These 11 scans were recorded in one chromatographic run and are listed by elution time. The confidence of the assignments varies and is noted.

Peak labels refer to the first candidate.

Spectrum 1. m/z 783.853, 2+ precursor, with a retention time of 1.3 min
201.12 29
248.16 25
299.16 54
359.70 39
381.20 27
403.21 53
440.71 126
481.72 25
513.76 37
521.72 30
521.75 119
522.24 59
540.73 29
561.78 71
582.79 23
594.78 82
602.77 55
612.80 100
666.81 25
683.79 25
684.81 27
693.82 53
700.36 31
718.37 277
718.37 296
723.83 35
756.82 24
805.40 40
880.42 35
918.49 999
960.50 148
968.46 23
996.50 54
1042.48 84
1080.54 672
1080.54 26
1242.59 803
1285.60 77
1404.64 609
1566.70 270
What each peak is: none made
Leading candidate: unidentified

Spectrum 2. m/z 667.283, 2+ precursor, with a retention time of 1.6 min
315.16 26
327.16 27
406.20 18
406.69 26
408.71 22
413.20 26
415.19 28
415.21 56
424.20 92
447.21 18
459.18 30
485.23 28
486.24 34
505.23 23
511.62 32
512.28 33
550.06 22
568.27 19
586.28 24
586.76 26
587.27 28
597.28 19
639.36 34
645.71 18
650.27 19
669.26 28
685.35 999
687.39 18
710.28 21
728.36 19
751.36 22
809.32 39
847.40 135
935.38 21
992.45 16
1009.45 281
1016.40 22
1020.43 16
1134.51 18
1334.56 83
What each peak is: none made
Leading candidate: none found

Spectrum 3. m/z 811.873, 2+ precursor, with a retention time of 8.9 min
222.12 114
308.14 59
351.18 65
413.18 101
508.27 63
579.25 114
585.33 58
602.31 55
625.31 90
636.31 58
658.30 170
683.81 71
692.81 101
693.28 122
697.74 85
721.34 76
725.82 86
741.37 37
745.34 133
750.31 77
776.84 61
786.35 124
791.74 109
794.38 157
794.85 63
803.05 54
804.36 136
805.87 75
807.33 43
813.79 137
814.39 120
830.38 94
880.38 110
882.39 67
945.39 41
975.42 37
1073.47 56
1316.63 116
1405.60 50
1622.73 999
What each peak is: none made
Leading candidate: unknown

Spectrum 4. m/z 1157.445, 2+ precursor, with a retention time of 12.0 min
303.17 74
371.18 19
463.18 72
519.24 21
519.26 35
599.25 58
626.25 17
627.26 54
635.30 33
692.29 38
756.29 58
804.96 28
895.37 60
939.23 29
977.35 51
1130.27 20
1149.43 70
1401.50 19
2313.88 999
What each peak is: none made
Leading candidate: not identified

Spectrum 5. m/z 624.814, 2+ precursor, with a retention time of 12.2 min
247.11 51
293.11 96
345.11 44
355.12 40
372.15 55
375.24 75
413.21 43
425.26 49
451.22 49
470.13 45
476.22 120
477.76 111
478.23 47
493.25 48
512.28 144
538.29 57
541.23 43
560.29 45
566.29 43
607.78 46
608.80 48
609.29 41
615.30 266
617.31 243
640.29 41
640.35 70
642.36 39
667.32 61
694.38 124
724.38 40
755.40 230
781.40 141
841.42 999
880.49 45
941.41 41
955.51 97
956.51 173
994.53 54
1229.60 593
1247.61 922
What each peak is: none made
Leading candidate: not identified

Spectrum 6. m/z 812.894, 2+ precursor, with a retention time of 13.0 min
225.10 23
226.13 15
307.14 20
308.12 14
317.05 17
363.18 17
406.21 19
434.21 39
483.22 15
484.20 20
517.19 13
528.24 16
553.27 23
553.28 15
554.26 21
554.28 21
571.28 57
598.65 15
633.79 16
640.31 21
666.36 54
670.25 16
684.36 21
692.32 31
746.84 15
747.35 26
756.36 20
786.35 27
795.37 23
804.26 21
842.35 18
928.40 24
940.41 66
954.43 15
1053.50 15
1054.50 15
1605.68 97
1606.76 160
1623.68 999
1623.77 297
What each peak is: none made
Leading candidate: unidentified

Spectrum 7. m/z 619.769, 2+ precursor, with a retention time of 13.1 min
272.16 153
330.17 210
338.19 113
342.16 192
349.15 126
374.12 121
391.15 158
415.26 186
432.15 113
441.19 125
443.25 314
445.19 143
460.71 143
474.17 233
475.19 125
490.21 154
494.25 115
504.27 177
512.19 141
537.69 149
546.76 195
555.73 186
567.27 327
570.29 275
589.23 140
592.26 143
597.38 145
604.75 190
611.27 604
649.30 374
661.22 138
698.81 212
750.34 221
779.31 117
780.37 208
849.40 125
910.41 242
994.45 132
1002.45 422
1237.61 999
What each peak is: y_5 (592.26), y_6 (649.30), y_7 (750.34), y_8 (849.40), y_9-NH3²⁺ (490.21), y_10-NH3²⁺ (555.73)
Leading candidate: [-17.0265]-QMM[+15.9949]VTGGLDC[+57.0215]K
Certainty: 25%
Alternatives: [-17.0265]-QM[+15.9949]MVTGGLDC[+57.0215]K [10%]
Too few site-determining ions to place the modification firmly.

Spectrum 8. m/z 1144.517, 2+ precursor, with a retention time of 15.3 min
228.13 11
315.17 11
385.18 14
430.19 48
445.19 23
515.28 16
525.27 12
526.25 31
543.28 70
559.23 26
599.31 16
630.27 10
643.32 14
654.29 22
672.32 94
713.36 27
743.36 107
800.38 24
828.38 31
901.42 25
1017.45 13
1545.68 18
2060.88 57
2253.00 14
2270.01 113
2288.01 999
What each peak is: none made
Leading candidate: unknown

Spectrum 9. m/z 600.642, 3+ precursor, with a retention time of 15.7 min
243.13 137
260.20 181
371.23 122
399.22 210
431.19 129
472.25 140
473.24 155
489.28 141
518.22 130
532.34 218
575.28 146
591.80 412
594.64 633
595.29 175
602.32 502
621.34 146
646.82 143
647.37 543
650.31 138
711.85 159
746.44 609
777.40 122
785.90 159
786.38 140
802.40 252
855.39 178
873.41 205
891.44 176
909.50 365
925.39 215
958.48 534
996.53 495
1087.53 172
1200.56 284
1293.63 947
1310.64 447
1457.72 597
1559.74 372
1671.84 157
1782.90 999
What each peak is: none made
Leading candidate: no peptide assigned

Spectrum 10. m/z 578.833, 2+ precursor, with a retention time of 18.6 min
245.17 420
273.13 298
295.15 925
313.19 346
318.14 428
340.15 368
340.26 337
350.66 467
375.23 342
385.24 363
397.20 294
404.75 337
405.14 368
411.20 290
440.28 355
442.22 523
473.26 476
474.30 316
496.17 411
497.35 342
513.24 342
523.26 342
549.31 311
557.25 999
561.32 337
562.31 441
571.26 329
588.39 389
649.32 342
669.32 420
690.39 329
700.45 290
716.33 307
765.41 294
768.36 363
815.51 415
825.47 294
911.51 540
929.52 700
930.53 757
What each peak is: y_6 (700.45), y_8 (929.52), y_8-H2O (911.51), y_8 M+1 (930.53)
Leading candidate: NLDNDVLLIK
Certainty: 60%

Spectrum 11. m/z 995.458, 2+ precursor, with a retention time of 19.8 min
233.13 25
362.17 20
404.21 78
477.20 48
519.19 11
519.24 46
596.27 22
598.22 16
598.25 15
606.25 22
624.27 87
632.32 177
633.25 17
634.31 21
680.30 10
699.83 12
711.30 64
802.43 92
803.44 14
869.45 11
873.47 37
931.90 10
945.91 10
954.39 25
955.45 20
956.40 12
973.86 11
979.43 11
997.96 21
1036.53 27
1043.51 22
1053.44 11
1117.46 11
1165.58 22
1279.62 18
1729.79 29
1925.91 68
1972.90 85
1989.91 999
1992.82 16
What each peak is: b_4 (477.20), precursor (1989.91)
Leading candidate: [+42.0106]-M[+15.9949]SSLSTSFDSSSDLPRSK
Certainty: 25%

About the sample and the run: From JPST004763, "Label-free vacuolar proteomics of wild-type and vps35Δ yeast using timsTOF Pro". Organism(s): Saccharomyces cerevisiae. Cleaved with trypsin. The instrument in this experiment was timsTOF Pro.